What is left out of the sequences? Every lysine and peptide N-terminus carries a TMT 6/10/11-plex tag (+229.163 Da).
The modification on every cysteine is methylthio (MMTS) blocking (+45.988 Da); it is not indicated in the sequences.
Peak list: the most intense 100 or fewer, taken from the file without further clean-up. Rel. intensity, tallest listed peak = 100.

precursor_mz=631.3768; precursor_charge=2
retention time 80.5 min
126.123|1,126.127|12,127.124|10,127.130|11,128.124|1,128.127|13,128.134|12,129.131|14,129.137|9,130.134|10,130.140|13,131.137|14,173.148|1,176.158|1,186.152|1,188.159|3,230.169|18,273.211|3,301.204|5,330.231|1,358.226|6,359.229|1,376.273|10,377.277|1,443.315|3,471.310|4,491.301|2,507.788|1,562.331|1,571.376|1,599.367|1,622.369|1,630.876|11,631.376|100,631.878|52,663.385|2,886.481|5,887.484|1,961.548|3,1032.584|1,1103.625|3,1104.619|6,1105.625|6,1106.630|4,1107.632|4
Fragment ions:
126.123  reporter ion
126.127  reporter ion
127.124  reporter ion
127.130  reporter ion
128.124  reporter ion
128.127  reporter ion
128.134  reporter ion
129.131  reporter ion
129.137  reporter ion
130.134  reporter ion
130.140  reporter ion
131.137  reporter ion
230.169  whole tag
273.211  a1
301.204  b1
330.231  a2
358.226  b2
359.229  b2 isotope
376.273  y1
377.277  y1 isotope
443.315  a3
471.310  b3
491.301  y2
562.331  y3
571.376  a4
599.367  b4
622.369  prec-H2O 2+
631.376  prec 2+
631.878  prec 2+ isotope
663.385  y4
886.481  b7
887.484  b7 isotope
961.548  y7
Leading candidate: AGLQTADK (99%)
PTMs: only the fixed ones
Molecular formula: C49[13C]8H98N12[15N]2O17
Calculated mass: 1260.7443 Da
Mass error: -4.2 ppm
Cleavages seen: 7 of 7
Precursor neutral mass: 1260.739 Da

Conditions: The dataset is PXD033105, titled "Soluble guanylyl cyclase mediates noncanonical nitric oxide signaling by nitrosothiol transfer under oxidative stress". The study's record names Mus musculus and Rattus norvegicus. Cleaved with trypsin. Run on Q Exactive HF.